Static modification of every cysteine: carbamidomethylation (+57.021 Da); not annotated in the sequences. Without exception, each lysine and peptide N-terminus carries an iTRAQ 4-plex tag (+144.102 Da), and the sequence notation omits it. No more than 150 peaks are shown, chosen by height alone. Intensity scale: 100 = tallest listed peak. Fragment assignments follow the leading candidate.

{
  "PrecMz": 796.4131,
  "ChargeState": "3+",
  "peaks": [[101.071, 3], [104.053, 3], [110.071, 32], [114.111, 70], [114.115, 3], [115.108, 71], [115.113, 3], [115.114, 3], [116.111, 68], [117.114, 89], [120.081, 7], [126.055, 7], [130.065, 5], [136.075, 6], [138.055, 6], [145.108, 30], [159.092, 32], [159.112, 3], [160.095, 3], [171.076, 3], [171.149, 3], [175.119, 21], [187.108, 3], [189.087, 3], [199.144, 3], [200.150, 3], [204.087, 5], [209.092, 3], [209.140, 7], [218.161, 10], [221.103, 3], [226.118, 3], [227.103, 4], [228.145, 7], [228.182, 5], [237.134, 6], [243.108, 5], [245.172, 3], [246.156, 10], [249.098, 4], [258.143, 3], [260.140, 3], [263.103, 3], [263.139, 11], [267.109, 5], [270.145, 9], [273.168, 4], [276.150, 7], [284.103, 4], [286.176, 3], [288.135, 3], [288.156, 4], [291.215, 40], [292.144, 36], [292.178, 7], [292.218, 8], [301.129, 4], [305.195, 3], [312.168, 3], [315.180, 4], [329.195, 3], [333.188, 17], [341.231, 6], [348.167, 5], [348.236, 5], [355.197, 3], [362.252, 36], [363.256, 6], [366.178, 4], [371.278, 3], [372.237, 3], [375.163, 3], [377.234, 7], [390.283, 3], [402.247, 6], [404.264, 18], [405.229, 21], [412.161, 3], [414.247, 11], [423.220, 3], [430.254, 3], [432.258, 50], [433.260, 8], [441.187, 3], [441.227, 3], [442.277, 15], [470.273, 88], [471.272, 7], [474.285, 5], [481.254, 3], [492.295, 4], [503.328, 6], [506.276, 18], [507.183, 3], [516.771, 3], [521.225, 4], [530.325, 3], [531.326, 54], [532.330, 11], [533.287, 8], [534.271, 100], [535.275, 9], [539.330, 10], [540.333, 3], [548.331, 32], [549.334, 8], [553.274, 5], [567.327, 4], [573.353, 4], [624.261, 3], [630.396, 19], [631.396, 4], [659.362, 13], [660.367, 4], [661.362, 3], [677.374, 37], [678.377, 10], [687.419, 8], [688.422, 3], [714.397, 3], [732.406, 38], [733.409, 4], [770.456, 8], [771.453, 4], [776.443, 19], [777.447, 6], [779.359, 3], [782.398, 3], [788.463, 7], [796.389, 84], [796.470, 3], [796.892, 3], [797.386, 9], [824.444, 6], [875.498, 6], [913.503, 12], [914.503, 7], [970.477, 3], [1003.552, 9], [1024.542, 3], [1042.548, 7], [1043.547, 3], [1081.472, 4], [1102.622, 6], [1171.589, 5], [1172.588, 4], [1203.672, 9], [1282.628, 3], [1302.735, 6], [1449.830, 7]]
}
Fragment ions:
- y1 +K, 291.22
- y2 +A, 362.25
- y3 +W, 548.33
- y4 +E, 677.37
- y5 +V, 776.44
- y6 +H, 913.50
- y7 +E, 1042.55
- y8 +E, 1171.59
- b1 +T, 246.16
- b2 +S, 333.19
- b3 +V, 432.26
- b4 +V, 531.33
- b5 +V, 630.40
- b6 +G, 687.42
- b7 +T, 788.46
- y3-H2O, 530.33
- y4-H2O, 659.36
- y7-H2O, 1024.54
- y9-NH3, 1282.63
- b2-H2O, 315.18
- b3-H2O, 414.25
- b7-H2O, 770.46
- a1, 218.16
- a2, 305.20
- a3, 404.26
- a4, 503.33
- int(SV-CO), 159.11
- int(VV-CO), 171.15
- int(SV), 187.11
- int(VV), 199.14
- int(HV-CO), 209.14
- int(HV), 237.13
- int(NQ), 243.11
- int(EH-H2O), 249.10
- int(VGT), 258.14
- int(TW-CO), 260.14
- int(EH), 267.11
- int(SVV), 286.18
- int(TW), 288.14
- int(WN), 301.13
- int(EHV-H2O), 348.17
- int(EHV), 366.18
- immonium Q, 101.07
- immonium H, 110.07
- immonium W, 159.09
- whole tag, 145.11
- reporter ion, 114.11
- reporter ion, 114.12
- reporter ion, 115.11
- reporter ion, 115.11
- reporter ion, 115.11
- reporter ion, 116.11
- reporter ion, 117.11
- immonium W iso1, 160.10
- y1 iso1, 292.22
- y2 iso1, 363.26
- b3 iso1, 433.26
- b4 iso1, 532.33
- y3 iso1, 549.33
- b5 iso1, 631.40
- y4-H2O iso1, 660.37
- y4 iso1, 678.38
- b6 iso1, 688.42
- b7-H2O iso1, 771.45
- y5 iso1, 777.45
- y6 iso1, 914.50
- y7 iso1, 1043.55
- y8 iso1, 1172.59
Leading candidate: TSVVVGTWNQEEHVEWAK 99%
PTMs: only the fixed ones
Intensity explained: 56%
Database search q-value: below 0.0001
From protein: Endoplasmic reticulum lectin 1 (Erlec1, Q8VEH8)
Position in protein: 374-391
Species: Mus musculus
Order not fixed by the main ion series: W8-Q10

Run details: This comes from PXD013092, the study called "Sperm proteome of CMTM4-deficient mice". The sample is from Mus musculus. Sample conditions: material: sperm; itraq mix: Cmtm4 knockout and wild type. The protein sample was treated with trypsin for digestion. Spectrometer: Q Exactive.